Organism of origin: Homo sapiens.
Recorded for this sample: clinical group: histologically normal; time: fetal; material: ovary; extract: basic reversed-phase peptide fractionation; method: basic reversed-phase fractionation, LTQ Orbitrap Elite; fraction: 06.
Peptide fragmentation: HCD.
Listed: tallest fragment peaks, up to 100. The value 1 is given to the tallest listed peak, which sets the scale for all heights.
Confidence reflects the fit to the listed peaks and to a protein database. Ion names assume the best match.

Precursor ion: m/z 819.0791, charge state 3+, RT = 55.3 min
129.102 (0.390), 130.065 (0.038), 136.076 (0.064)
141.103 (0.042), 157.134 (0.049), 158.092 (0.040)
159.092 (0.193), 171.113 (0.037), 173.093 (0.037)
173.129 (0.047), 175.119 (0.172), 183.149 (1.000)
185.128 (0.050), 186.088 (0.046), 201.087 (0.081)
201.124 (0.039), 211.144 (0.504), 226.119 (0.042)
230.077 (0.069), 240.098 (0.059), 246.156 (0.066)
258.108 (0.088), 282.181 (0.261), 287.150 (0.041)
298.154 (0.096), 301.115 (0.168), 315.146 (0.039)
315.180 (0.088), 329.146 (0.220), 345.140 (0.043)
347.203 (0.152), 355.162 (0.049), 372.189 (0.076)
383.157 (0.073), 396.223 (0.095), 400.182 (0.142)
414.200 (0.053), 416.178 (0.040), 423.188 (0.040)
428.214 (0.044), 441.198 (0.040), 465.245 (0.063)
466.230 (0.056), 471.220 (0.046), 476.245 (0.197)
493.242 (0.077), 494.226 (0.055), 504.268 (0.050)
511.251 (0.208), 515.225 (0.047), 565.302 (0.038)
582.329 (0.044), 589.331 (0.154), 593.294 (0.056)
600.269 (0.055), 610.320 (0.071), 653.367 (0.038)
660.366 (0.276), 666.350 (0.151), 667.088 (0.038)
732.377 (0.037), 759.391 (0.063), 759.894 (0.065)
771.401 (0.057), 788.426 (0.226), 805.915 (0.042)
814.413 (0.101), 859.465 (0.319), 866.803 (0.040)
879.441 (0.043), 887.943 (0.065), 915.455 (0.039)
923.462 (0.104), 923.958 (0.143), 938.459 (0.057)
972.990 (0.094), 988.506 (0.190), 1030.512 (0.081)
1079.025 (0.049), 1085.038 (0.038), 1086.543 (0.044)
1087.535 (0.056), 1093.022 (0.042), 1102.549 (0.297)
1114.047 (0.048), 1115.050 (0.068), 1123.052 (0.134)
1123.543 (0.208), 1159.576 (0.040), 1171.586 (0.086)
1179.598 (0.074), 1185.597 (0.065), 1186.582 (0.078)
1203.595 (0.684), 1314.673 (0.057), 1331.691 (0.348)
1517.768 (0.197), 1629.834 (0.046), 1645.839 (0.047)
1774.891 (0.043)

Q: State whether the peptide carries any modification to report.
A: Modifications to report: none.

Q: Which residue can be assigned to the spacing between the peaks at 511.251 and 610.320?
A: The gap equals 99.069 and corresponds to valine (V), which has a residue mass of 99.068.

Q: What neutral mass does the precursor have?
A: Taking the proton mass 1.00728 off the m/z and then multiplying by 3 gives 2454.215 Da.

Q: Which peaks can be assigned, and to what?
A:
internal LA-CO	157.13
y_1-NH3+	158.09
Imm-W	159.09
internal VA	171.11
internal TA	173.09
y_1+	175.12
a_2+	183.15
internal LA	185.13
internal AN	186.09
internal AE	201.09
b_2+	211.14
internal ND	230.08
internal EQ-H2O	240.10
y_2+	246.16
internal EQ	258.11
b_3+	282.18
internal QW-CO	287.15
internal AND	301.12
internal QW	315.15
internal WK	315.18
internal NDV	329.15
internal TNE	345.14
y_3+	347.20
b_4+	396.22
internal ANDV	400.18
internal LAND	414.20
internal TNEA	416.18
internal VAEQ	428.21
y_4+	476.25
b_5-H2O+	493.24
b_5-NH3+	494.23
b_5+	511.25
internal AEQW	515.23
a_6+	582.33
y_5+	589.33
b_6-NH3+	593.29
b_6+	610.32
y_6+	660.37
y_12++	666.35
y_13++	759.39
y_13++ isotope	759.89
y_7-NH3+	771.40
y_7+	788.43
y_14-H2O++	814.41
y_8+	859.47
y_15++	887.94
y_16++	923.46
y_16++ isotope	923.96
b_9+	938.46
y_17++	972.99
y_9+	988.51
y_18++	1030.51
y_19-NH3++	1079.03
y_19++	1087.54
y_10+	1102.55
y_20-H2O++	1114.05
y_20++	1123.05
y_21++	1179.60
y_11-H2O+	1185.60
y_11-NH3+	1186.58
y_11+	1203.60
y_12-NH3+	1314.67
y_12+	1331.69
y_13+	1517.77
y_14+	1645.84
y_15+	1774.89

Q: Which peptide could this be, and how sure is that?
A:
1. PLANDVAEQWKTNEAQAIETAR 0.99

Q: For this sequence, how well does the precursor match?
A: m/z (calc) = 819.0786; error = +0.6 ppm.